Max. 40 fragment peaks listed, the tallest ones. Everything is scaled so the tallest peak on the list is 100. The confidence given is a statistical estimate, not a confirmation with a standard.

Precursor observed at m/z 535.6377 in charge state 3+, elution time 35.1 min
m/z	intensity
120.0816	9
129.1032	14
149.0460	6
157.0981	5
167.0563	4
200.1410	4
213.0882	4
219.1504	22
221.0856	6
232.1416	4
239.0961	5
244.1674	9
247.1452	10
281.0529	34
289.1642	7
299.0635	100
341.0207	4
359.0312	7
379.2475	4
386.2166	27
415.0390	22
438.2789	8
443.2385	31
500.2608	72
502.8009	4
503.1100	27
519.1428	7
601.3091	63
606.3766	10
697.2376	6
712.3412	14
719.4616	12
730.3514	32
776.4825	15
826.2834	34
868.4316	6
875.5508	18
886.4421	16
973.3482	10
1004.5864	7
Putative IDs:
1. KLHNILGVETGGPGGR - 99%
Theoretical neutral mass: 1603.8794 Da; Mass error: +7.4 ppm; Matched intensity: 53%; Protein: Dual specificity tyrosine-phosphorylation-regulated kinase 1A (DYRK1A, Q13627); Species: Homo sapiens; Measured neutral mass: 1603.891 Da; Residues whose order the peaks leave open: K1-H3, N4-I5, G15-R16
Explained peaks:
* 232.1416 = y2
* 289.1642 = y3
* 386.2166 = y4
* 443.2385 = y5
* 500.2608 = y6
* 601.3091 = y7
* 730.3514 = y8
* 886.4421 = y10
* 379.2475 = b3
* 606.3766 = b5
* 719.4616 = b6
* 776.4825 = b7
* 875.5508 = b8
* 438.2789 = b8(2+)
* 1004.5864 = b9
* 502.8009 = b9(2+)
* 712.3412 = y8-H2O
* 868.4316 = y10-H2O
* 129.1032 = internal GV-CO
* 157.0981 = internal GV

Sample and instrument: This sample is of Homo sapiens origin. Digestion of the proteins employed trypsin. MS/MS fragmentation: HCD.